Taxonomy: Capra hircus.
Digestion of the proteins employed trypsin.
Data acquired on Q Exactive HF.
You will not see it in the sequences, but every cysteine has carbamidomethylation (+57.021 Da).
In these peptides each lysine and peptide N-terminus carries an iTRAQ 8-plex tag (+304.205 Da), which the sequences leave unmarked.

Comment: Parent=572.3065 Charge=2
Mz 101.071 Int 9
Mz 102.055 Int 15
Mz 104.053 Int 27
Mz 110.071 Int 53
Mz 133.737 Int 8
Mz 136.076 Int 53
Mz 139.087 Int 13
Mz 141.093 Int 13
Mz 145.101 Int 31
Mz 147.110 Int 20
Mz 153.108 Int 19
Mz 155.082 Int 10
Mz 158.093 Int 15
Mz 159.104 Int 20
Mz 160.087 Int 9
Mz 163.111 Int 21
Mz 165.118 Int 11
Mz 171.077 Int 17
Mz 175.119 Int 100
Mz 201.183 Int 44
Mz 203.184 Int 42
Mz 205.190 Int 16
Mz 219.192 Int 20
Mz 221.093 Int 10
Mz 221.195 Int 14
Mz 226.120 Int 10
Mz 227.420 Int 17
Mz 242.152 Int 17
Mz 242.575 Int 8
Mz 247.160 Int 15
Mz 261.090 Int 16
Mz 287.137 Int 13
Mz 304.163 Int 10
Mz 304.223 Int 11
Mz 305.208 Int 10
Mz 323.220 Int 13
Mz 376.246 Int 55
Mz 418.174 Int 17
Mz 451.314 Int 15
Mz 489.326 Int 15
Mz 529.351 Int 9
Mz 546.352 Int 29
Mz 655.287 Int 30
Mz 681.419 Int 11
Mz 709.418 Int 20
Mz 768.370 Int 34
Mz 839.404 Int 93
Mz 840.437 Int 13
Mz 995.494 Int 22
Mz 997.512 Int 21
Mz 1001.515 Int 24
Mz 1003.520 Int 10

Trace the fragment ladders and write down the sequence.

Converting the precursor at m/z 572.3065 (2+) to neutral mass gives 1142.598 Da.

y ions in order from the C-terminus, measured from water plus a proton (19.018):
y1 175.119: +156.101 = R
y2 304.163: +129.044 = E
y? 655.287: +351.124 = unidentified residues
y? 768.370: +113.083 = L/I
Taking the last y ion from MH+ leaves 375.24 = A with the terminal +304.21

In the b series, reading runs from the N-terminus and begins at a proton (1.007):
b1 376.246: +375.239 = A with the terminal +304.21
b2 489.326: +113.080 = L/I
b3 546.352: +57.026 = G
b4 709.418: +163.066 = Y
Taking water and the last b ion from MH+ leaves 416.18 = unidentified residues

b 709.418 plus y 304.163 differs from the neutral mass plus two protons by 131.03 = M

Calculated mass 1142.606 Da; matched peptide ALGYMER. The steps do not tell L from I, so the letters chosen there are not shown by the ladders.

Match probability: 98%
Fragment assignments: {"immonium E": 102.055, "immonium M": 104.053, "immonium Y": 136.076, "y1-NH3": 158.093, "y1": 175.119, "y2-NH3": 287.137, "y2": 304.163, "b1": 376.246, "y3-NH3": 418.174, "b2": 489.326, "b3": 546.352, "y5": 655.287, "a4": 681.419, "b4": 709.418, "y6": 768.370}